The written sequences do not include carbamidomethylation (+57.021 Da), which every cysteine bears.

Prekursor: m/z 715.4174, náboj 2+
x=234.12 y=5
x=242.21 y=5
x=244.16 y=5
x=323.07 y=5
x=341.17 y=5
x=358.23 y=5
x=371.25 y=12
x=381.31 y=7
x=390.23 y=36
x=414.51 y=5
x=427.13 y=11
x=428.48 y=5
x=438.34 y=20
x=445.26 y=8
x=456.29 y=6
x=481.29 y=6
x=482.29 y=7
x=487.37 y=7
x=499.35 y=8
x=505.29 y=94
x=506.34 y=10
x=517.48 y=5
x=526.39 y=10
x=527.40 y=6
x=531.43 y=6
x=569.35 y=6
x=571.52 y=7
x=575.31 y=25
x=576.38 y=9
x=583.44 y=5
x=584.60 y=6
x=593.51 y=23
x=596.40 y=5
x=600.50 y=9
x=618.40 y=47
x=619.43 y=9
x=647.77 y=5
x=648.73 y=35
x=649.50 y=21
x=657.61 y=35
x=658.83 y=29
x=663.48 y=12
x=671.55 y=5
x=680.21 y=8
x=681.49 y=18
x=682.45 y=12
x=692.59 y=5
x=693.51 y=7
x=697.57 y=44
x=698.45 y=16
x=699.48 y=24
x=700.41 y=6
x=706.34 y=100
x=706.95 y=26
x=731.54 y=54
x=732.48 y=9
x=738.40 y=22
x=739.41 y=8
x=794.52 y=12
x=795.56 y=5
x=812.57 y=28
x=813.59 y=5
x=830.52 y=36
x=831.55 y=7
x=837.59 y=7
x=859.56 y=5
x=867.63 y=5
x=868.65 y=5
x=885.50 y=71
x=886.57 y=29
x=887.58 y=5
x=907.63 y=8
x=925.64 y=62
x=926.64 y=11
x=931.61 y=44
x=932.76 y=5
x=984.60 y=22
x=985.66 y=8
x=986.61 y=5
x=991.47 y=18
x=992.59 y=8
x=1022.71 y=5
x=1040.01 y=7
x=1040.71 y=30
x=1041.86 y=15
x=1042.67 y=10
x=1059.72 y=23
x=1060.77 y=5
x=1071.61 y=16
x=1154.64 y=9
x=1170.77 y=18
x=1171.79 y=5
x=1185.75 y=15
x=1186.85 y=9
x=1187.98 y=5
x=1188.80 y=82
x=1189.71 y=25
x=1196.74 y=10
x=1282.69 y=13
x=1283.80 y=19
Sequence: LKEQTVIIN[+0.9840]GVSK (secure, 99%)
Modified residues: deamidation on N9; Formula: C63H112N16O21; Protein: Aspartate aminotransferase (aspB, P53001); Protein's organism: Bacillus subtilis; Neutral mass: 1428.820 Da; Stretches of unproven order: L1-K2, G10-V11
Peak labels: 234.12 -> y2 | 390.23 -> y4 | 505.29 -> y5 | 618.40 -> y6 | 731.54 -> y7 | 830.52 -> y8 | 931.61 -> y9 | 1059.72 -> y10 | 1188.80 -> y11 | 242.21 -> b2 | 371.25 -> b3 | 499.35 -> b4 | 600.50 -> b5 | 699.48 -> b6 | 812.57 -> b7 | 925.64 -> b8 | 1040.71 -> b9 | 1196.74 -> b11 | 1283.80 -> b12 | 487.37 -> y5-H2O | 481.29 -> b4-H2O | 482.29 -> b4-NH3 | 583.44 -> b5-NH3 | 681.49 -> b6-H2O | 794.52 -> b7-H2O | 907.63 -> b8-H2O | 1022.71 -> b9-H2O | 706.34 -> precursor-H2O++ | 506.34 -> y5 13C | 619.43 -> y6 13C | 700.41 -> b6 13C | 732.48 -> y7 13C | 831.55 -> y8 13C | 926.64 -> b8 13C | 932.76 -> y9 13C | 1041.86 -> b9 13C | 1060.77 -> y10 13C | 1189.71 -> y11 13C

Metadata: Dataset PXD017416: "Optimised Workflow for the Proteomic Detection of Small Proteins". The biological source of the sample is Bacillus subtilis subsp. subtilis str. 168. Sample conditions: strain: 168 trp+; material: cells; extract: trypsin digest; method: LTQ Orbitrap Elite, CID. Digestion of the proteins employed trypsin. Fragmentation method: CID. Fragment tolerance: 0.5 m/z.